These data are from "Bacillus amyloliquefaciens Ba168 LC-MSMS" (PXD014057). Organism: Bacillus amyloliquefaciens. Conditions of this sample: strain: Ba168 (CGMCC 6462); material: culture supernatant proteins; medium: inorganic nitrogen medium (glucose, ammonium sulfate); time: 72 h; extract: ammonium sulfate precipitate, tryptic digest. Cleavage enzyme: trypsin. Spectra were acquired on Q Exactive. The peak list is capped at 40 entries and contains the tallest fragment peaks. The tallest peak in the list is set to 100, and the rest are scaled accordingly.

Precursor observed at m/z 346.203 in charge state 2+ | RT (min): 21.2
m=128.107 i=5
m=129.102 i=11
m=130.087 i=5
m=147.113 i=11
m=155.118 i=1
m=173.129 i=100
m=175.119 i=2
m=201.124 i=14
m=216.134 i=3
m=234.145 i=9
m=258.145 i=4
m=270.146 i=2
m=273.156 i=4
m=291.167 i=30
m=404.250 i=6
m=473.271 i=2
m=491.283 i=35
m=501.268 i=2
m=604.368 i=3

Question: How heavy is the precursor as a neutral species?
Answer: Take the m/z, subtract 1.00728, multiply what remains by 2, and you get 690.391 Da.

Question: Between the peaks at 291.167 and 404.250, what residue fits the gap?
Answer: The peaks are 113.083 apart, matching leucine or isoleucine (L/I) with residue mass 113.084.

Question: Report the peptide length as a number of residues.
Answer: Peptide length = 7 residues.

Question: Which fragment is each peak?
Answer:
| m/z | ion |
|---|---|
| 147.113 | y1+ +K |
| 234.145 | y2+ +S |
| 291.167 | y3+ +G |
| 404.250 | y4+ +I |
| 491.283 | y5+ +S |
| 604.368 | y6+ +L |
| 201.124 | b2+ +SL |
| 129.102 | y1-H2O+ |
| 130.087 | y1-NH3+ |
| 216.134 | y2-H2O+ |
| 273.156 | y3-H2O+ |
| 473.271 | y5-H2O+ |
| 270.146 | b3-H2O+ |
| 173.129 | a2+ |
| 258.145 | int. SIG |

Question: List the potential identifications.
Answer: SLSIGSK (99%)

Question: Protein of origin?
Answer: Biofilm hydrophobic layer component (BKP66_10315, A0AAP7N9X4), residues 150 to 156 (other genes whose proteins hold it: 1).

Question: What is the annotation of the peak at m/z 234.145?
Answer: m/z: 234.145 | Ion: y2+ | Description: the last 2 residues (SK), charge 1+

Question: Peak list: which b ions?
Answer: b2.

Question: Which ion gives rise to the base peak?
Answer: What appears at m/z 173.129 is a2+, namely the first 2 residues (SL), charge 1+, minus CO.